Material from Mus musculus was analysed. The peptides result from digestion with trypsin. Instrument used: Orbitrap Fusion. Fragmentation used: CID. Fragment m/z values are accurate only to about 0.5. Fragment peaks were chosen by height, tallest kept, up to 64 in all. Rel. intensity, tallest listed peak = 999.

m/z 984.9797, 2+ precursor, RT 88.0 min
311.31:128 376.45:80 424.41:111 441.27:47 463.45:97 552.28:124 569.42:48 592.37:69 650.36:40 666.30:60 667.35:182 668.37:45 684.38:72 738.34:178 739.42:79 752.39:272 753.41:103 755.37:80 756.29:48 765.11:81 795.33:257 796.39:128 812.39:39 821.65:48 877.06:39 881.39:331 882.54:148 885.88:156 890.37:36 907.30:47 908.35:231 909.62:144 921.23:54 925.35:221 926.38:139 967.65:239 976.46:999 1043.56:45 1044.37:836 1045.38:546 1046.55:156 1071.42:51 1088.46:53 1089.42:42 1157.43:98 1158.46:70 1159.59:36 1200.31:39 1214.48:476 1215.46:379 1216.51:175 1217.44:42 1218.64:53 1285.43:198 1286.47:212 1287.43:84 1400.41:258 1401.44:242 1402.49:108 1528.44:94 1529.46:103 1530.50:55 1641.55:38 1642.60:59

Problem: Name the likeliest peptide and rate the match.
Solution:
1. QAQLQDAGIYEC(cam)ESK(tmt) [almost certain]

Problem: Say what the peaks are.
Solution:
m/z 1044.37: y(6)
m/z 1045.38: y(6) iso1
m/z 1214.48: y(8)
m/z 1215.46: y(8) iso1
m/z 881.39: y(5)
m/z 752.39: y(4)
m/z 1400.41: y(10)
m/z 795.33: b(8)-17
m/z 1401.44: y(10) iso1
m/z 908.35: b(9)-17
m/z 925.35: b(9)
m/z 1285.43: y(9)
m/z 667.35: b(6)-17
m/z 738.34: b(7)-17
m/z 885.88: y(13)(2+)
m/z 882.54: y(5) iso1
m/z 926.38: b(9) iso1
m/z 796.39: b(8)-17 iso1
m/z 552.28: b(5)-17
m/z 753.41: y(4) iso1
m/z 1529.46: y(11) iso1
m/z 1157.43: y(7)
m/z 463.45: y(2)
m/z 1528.44: y(11)
m/z 765.11: y(11)(2+)
m/z 755.37: b(7)
m/z 739.42: b(7)-17 iso1
m/z 684.38: b(6)
m/z 1158.46: y(7) iso1
m/z 592.37: y(3)
m/z 666.30: b(6)-18
m/z 1088.46: b(10)
m/z 1071.42: b(10)-17
m/z 756.29: b(7) iso1
m/z 569.42: b(5)
m/z 821.65: y(12)(2+)
m/z 907.30: b(9)-18
m/z 441.27: b(4)
m/z 668.37: b(6)-17 iso1
m/z 1089.42: b(10) iso1
m/z 812.39: b(8)
m/z 1200.31: b(11)-17
m/z 1641.55: y(12)